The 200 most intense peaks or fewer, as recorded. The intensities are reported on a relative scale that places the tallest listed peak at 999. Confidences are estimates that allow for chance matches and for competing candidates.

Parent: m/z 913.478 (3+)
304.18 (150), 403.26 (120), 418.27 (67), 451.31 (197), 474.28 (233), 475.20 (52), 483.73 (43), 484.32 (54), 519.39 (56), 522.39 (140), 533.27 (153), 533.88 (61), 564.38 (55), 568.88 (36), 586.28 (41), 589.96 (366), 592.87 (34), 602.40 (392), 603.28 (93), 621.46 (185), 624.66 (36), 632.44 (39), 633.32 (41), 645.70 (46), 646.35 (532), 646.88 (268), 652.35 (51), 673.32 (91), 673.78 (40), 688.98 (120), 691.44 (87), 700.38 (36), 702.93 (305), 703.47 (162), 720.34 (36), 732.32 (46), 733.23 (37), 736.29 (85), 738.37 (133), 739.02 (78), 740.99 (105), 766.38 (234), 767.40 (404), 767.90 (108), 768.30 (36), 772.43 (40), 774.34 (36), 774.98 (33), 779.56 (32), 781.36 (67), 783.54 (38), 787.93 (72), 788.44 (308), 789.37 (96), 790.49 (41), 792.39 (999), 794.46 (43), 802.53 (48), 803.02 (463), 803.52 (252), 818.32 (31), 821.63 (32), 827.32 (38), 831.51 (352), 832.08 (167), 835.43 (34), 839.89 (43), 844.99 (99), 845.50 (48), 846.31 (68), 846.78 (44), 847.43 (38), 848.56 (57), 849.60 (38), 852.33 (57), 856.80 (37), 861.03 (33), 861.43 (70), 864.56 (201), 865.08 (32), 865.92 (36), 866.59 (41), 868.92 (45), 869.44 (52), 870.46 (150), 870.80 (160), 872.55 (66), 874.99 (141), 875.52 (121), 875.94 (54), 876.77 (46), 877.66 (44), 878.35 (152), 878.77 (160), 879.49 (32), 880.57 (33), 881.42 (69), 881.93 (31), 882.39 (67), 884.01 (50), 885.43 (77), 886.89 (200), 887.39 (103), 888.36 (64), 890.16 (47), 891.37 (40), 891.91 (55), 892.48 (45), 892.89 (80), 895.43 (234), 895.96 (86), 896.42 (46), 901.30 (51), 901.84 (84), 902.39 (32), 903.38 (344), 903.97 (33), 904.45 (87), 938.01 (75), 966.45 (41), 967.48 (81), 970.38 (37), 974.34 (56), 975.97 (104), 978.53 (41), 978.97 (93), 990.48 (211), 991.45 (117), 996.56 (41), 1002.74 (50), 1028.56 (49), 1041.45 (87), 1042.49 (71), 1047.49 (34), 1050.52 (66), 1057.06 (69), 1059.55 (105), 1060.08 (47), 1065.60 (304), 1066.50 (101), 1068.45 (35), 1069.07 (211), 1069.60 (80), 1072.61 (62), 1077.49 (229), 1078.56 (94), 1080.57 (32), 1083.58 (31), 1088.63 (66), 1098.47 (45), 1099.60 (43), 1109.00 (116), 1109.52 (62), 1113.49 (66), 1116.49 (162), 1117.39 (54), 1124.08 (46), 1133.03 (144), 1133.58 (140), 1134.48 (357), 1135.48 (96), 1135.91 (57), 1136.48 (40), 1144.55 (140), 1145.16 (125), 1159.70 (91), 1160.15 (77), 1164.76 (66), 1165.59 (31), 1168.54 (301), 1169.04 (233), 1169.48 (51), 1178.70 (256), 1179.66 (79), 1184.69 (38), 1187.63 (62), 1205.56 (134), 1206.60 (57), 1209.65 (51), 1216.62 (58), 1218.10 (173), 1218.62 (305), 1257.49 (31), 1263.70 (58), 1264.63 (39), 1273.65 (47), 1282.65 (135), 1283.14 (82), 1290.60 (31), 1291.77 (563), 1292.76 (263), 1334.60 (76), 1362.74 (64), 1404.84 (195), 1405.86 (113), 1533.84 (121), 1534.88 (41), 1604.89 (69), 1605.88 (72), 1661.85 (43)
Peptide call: (+304.21)-LSFEQGVLILEAGSSDDAQAVER (0.99)
PTMs: a TMTpro tag on the N-terminus
Cleavages seen: 19 of 22
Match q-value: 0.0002
Precursor neutral mass: 2737.412 Da
Order not fixed by the main ion series: S2-F3, E4-G6
Annotated peaks:
304.18  y2
403.26  y3
474.28  y4
602.40  y5
673.32  y6
788.44  y7
903.38  y8
990.48  y9
1077.49  y10
1134.48  y11
1205.56  y12
1334.60  y13
886.89  y17^2
418.27  b1
652.35  b3
966.45  b6
1065.60  b7
1178.70  b8
589.96  b8^2
1291.77  b9
646.35  b9^2
1404.84  b10
702.93  b10^2
1533.84  b11
767.40  b11^2
1604.89  b12
803.02  b12^2
831.51  b13^2
874.99  b14^2
975.97  b16^2
1069.07  b18^2
1133.03  b19^2
1168.54  b20^2
1218.62  b21^2
1282.65  b22^2
885.43  y8-H2O
1116.49  y11-H2O
892.48  b5-NH3
1159.70  b20-H2O^2
475.20  y4 M+1
789.37  y7 M+1
991.45  y9 M+1
1066.50  b7 M+1
1078.56  y10 M+1
1117.39  y11-H2O M+1
1135.48  y11 M+1
1179.66  b8 M+1
1206.60  y12 M+1
1292.76  b9 M+1
1405.86  b10 M+1
1534.88  b11 M+1
1605.88  b12 M+1

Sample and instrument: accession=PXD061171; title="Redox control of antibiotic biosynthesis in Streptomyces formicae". The specimen is from Streptomyces formicae. Sample conditions: material: whole-cell biomass; medium: SFM agar; time: 5 days growth. The peptides result from digestion with trypsin. Spectra from Orbitrap Eclipse, fragmentation method CID. Low-resolution MS/MS; allow 0.5 m/z on fragment masses.